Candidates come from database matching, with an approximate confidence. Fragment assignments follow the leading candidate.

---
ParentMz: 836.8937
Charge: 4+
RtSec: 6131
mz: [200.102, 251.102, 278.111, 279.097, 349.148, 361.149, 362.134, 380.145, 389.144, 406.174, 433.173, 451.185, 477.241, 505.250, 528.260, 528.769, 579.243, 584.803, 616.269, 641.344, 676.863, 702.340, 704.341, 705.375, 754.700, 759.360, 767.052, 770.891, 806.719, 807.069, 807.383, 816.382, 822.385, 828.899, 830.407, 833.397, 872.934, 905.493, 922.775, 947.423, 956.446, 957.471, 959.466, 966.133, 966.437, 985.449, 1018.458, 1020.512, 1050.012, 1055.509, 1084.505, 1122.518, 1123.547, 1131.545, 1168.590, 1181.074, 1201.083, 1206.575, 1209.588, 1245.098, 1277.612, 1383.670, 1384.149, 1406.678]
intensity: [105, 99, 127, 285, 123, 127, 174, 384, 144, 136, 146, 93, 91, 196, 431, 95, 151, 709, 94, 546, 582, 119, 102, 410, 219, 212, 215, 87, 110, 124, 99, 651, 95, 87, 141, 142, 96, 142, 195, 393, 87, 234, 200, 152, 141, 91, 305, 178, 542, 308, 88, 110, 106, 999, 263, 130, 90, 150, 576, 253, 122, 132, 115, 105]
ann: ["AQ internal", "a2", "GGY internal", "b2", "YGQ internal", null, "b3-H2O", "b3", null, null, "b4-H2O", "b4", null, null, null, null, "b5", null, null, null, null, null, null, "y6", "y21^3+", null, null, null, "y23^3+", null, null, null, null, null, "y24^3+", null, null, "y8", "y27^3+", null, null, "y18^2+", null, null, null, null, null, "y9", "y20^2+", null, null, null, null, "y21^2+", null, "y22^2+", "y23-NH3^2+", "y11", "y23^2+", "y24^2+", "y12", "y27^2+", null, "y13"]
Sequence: YDTAQGGYAGVYGQGLHTVEAGEDSITVDGK(cm)K - 65% / YDTAQGGYAGVYGQGLHTVEAGEDSITVDGKK(cm) - 5%
The doubt is over which residue is modified.
Neutral mass: 3343.546 Da

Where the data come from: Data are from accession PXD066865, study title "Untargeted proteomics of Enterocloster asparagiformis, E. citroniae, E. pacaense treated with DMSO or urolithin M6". The sample: material: cell lysate; treatment: vehicle (DMSO); time: 4 h. Digestion enzyme: trypsin. Analysis was carried out on Orbitrap Fusion.